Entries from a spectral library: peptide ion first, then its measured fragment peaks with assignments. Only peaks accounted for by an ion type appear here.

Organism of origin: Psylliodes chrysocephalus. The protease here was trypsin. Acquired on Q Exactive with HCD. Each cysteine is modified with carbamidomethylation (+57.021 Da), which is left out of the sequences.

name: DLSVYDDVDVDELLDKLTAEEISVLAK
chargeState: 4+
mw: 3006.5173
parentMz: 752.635
mzs: [298.140,245.076,229.118,517.336,944.025,397.209,316.150,765.446,759.461,959.540,630.420,1060.592,1051.066,331.234,821.978,888.493,358.161,217.081,394.123,1215.615,330.127,651.386,808.347]
intensities: [100,93,72,68,65,62,53,51,49,42,41,40,38,37,35,33,31,30,30,29,26,26,24]
ann: ["b3-18","internal DE","b2","y5","y17^2+","b4-18","b3","y14^2+","y7","y9","y6","y10","y19^2+","y3","y15^2+","y8","internal DEL","internal DE-28","internal YDD","y22^2+","internal DDV","y12^2+","b7"]
Probability correct: 99%

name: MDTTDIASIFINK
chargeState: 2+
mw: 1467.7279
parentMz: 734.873
mzs: [247.075,792.461,261.156,521.308,721.424,1020.572,905.547,374.240,348.122,104.053,129.102,219.080,1121.621,318.130,300.119,564.196,1222.667,217.082,431.158,147.113,330.111,348.191,433.155,1337.689,244.128,201.123,419.228,634.394,120.081]
intensities: [100,99,86,63,51,47,38,37,35,35,33,29,28,27,26,24,19,19,18,17,15,15,15,15,14,14,14,13,12]
ann: ["b2","y7","y2","y4","y6","y9","y8","y3","b3","imm M","y1-18","a2","y10","internal DTT","internal DTT-18","b5","y11","internal DT","b4-18","y1","b3-18","internal SIF","internal DTTD","y12","y2-17","internal SI","internal ASIF","y5","imm F"]
Probability correct: 99%

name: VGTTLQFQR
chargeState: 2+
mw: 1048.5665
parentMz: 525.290
mzs: [578.304,691.389,450.246,86.097,950.505,175.120,157.097,792.438,466.752,129.102,120.081,258.144,185.091,303.176,74.061,516.285,438.240,84.045,215.139,893.477,203.102,158.092,187.144]
intensities: [100,65,64,53,45,45,45,43,42,32,24,22,22,22,22,22,20,19,18,18,15,12,11]
ann: ["y4","y5","y3","imm L/I","y8","y1","b2","y6","y8-18^2+","a2","imm F","b3","internal TT-18","y2","imm T","parent-18^2+","y7-18^2+","imm Q-17","internal TL","y7","internal TT","y1-17","internal TL-28"]
Probability correct: 99%

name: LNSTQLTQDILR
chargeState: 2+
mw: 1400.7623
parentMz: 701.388
mzs: [745.420,228.134,858.504,1174.641,986.571,1087.613,175.119,200.140,644.372,211.107,398.203,401.285,315.166,516.316,969.540,499.289,288.203,230.113]
intensities: [100,82,80,58,48,34,33,28,27,23,19,18,18,16,16,14,13,13]
ann: ["y6","b2","y7","y10","y8","y9","y1","a2","y5","b2-17","b4-18","y3","b3","y4","y8-17","y4-17","y2","internal TQ"]
Probability correct: 99%

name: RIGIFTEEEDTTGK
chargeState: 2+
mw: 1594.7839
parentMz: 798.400
mzs: [789.889,204.134,1190.571,789.391,406.230,129.102,305.181,147.113,1392.656,1449.662,1291.613,1075.544,946.501,130.087,687.827,817.450,186.123,521.254,440.295,587.367]
intensities: [100,83,80,66,57,53,50,44,31,28,24,24,23,21,20,19,18,17,17,15]
ann: ["parent-17^2+","y2","b10","parent-18^2+","y4","y1-18","y3","y1","b12","b13","b11","b9","b8","y1-17","b12-18^2+","b7","y2-18","y5","b4","b5"]
Probability correct: 99%

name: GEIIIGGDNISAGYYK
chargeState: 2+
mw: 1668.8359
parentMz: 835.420
mzs: [300.155,1144.526,413.240,1257.611,199.181,688.331,187.071,1087.506,530.260,385.245,227.176,272.160,129.102,173.056,228.134,310.177,601.299,915.456,1370.698,171.113]
intensities: [100,73,42,36,20,19,18,15,14,13,12,12,10,9,9,8,8,8,7,7]
ann: ["b3","y11","b4","y12","internal II-28","y6","b2","y10","y4","a4","internal II","a3","y1-18","internal GD","internal NI","y2","y5","y8","y13","internal IG"]
Probability correct: 90%